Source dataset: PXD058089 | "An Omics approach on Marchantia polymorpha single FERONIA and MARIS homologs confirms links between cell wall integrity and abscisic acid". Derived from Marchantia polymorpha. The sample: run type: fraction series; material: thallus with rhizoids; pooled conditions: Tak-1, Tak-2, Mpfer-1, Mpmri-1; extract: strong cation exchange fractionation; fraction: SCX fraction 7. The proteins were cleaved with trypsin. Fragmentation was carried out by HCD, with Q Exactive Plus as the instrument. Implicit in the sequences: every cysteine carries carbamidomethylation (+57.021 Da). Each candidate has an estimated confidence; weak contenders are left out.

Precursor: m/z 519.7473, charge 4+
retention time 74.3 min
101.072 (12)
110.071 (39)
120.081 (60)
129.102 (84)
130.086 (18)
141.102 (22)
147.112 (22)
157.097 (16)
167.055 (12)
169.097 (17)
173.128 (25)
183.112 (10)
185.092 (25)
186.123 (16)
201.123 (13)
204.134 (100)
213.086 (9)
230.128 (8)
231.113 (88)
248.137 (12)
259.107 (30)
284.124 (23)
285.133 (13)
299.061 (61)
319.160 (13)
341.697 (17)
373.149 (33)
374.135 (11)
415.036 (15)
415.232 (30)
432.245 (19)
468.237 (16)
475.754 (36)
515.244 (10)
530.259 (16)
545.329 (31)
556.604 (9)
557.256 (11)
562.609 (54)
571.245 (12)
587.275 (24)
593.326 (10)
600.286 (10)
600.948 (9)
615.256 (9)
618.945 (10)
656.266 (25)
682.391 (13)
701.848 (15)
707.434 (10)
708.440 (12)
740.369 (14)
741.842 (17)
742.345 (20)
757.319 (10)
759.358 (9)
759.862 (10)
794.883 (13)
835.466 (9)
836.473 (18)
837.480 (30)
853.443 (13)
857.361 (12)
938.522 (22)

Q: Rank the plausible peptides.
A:
- QFDPADTKNDDFHLLDGK (confidence 0.99)

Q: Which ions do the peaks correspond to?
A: 101.07 (a(1)); 110.07 (H immonium); 120.08 (F immonium); 129.10 (y(1)-H2O); 130.09 (y(1)-NH3); 141.10 (internal-PA-CO); 147.11 (y(1)); 169.10 (internal-PA); 185.09 (internal-DP-CO); 186.12 (y(2)-H2O); 204.13 (y(2)); 213.09 (internal-DP); 248.14 (a(2)); 259.11 (b(2)-NH3); 284.12 (internal-DPA); 285.13 (internal-FH); 319.16 (y(3)); 341.70 (y(6)++); 373.15 (b(3)-H2O); 374.14 (b(3)-NH3); 415.23 (y(7)++); 432.25 (y(4)); 468.24 (y(12)+++); 515.24 (prec-H2O++++); 530.26 (y(9)++); 545.33 (y(5)); 562.61 (y(15)+++); 587.28 (y(10)++); 600.95 (y(16)+++); 615.26 (b(11)-H2O++); 656.27 (b(6)-H2O); 682.39 (y(6)); 701.85 (y(12)++); 757.32 (b(7)-H2O); 759.36 (y(13)++); 759.86 (y(13)++ M+1); 794.88 (y(14)++)